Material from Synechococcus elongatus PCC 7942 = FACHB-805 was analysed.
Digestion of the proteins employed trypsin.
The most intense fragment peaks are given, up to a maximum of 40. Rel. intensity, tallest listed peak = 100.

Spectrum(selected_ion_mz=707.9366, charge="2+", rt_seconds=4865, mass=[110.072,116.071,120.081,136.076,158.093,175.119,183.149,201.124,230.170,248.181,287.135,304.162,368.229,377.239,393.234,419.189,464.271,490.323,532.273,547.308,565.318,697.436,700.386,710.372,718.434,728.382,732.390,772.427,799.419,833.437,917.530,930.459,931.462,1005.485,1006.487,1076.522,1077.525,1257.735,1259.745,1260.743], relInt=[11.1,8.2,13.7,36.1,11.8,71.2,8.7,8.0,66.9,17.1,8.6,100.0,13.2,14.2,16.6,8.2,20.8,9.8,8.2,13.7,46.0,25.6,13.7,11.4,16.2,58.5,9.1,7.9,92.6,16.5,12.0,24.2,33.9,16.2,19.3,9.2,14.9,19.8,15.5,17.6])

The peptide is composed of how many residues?
Residues: 10.

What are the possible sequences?
[TMT6plex]-FLIDAQLPIR, 99%

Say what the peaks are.
y1 at 175.119, y6 at 697.436, b1 at 377.239, b2 at 490.323, b4 at 718.434, b6 at 917.530, y1-NH3 at 158.093, y3-NH3 at 368.229, F immonium at 120.081, intact tag at 230.170
Another precursor seems to contribute: [TMT6plex]-YATYAMLAGDTSILDER (3+), giving y2 at 304.162, y3 at 419.189, b2 at 464.271, y4 at 532.273, b3 at 565.318, b4 at 728.382, y6 at 732.390, b5 at 799.419, y7 at 833.437, b6 at 930.459, y9 at 1005.485, y10 at 1076.522